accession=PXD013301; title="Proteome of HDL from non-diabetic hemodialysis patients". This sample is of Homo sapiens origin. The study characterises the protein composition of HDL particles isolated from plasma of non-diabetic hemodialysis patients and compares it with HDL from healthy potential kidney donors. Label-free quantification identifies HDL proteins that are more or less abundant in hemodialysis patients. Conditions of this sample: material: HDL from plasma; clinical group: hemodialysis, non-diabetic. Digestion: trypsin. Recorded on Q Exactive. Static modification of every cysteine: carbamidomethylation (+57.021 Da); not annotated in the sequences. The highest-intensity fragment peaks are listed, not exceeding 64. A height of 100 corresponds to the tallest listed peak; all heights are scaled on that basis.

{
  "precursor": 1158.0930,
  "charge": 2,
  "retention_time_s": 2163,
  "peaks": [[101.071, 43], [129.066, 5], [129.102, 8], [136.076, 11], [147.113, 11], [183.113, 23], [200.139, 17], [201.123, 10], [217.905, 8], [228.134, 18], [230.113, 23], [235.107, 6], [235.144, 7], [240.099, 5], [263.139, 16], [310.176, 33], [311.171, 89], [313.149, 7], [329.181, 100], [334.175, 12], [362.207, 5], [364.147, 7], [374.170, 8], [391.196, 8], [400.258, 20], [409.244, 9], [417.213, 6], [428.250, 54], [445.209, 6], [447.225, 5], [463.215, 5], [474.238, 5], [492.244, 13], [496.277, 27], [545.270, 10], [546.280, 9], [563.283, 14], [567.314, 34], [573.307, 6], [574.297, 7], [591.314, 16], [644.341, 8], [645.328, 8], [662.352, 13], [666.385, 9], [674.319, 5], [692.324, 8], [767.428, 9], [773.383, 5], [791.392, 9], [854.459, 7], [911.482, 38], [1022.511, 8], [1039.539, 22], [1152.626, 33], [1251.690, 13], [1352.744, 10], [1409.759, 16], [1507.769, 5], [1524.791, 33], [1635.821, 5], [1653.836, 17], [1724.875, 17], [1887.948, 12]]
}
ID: VTQVYAEN(deam)GTVLQGSTVASVYK [0.99]
Modified residues: deamidation on N8; Share of listed intensity explained: 89%; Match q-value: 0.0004; From protein: Serum paraoxonase/arylesterase 1 (PON1, P27169); Position in protein: 317-338; Neutral mass: 2314.171 Da; Residues whose order the peaks leave open: V1-T2
Fragment ions: [(147.113, "y1"), (310.176, "y2"), (409.244, "y3"), (496.277, "y4"), (567.314, "y5"), (666.385, "y6"), (767.428, "y7"), (854.459, "y8"), (911.482, "y9"), (1039.539, "y10"), (1152.626, "y11"), (1251.690, "y12"), (1352.744, "y13"), (1409.759, "y14"), (1524.791, "y15"), (1653.836, "y16"), (1724.875, "y17"), (1887.948, "y18"), (201.123, "b2"), (329.181, "b3"), (428.250, "b4"), (591.314, "b5"), (662.352, "b6"), (791.392, "b7"), (129.102, "y1-H2O"), (1022.511, "y10-NH3"), (1507.769, "y15-NH3"), (1635.821, "y16-H2O"), (183.113, "b2-H2O"), (311.171, "b3-H2O"), (573.307, "b5-H2O"), (644.341, "b6-H2O"), (645.328, "b6-NH3"), (773.383, "b7-H2O"), (400.258, "a4"), (200.139, "internal QV-CO"), (228.134, "internal QV"), (230.113, "internal TQ"), (235.107, "internal YA"), (235.144, "internal VY-CO"), (263.139, "internal VY"), (334.175, "internal VYA"), (364.147, "internal YAE"), (391.196, "internal QVY"), (492.244, "internal TQVY"), (101.071, "immonium Q"), (136.076, "immonium Y")]